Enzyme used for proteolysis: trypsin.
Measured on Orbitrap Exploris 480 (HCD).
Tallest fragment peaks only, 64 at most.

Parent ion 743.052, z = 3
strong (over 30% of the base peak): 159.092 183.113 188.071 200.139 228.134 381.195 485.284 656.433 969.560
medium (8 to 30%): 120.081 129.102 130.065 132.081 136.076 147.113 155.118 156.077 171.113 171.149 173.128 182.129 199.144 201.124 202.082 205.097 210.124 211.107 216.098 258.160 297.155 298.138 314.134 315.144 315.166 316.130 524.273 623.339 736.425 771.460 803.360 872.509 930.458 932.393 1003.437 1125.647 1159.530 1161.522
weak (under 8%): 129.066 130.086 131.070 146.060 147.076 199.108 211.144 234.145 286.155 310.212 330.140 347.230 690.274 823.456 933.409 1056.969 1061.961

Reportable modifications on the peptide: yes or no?
Nope.

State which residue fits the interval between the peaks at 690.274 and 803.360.
Here the gap is 113.086, a match for leucine or isoleucine (L/I) with its residue mass of 113.084.

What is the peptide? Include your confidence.
- GKDEEMLEAVGVPTDPLVLSK, probability 98%

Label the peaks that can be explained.
y1-H2O 129.102; y1-NH3 130.086; y1 147.113; int. AVG 228.134; y2 234.145; int. PLV 310.212; int. PTD 314.134; y3 347.230; y9^2 485.284; int. PTDPL 524.273; int. PTDPLV 623.339; y6 656.433; b6 690.274; y7 771.460; b7 803.360; y8 872.509; b8 932.393; y9 969.560; b9 1003.437; y11 1125.647; b11 1159.530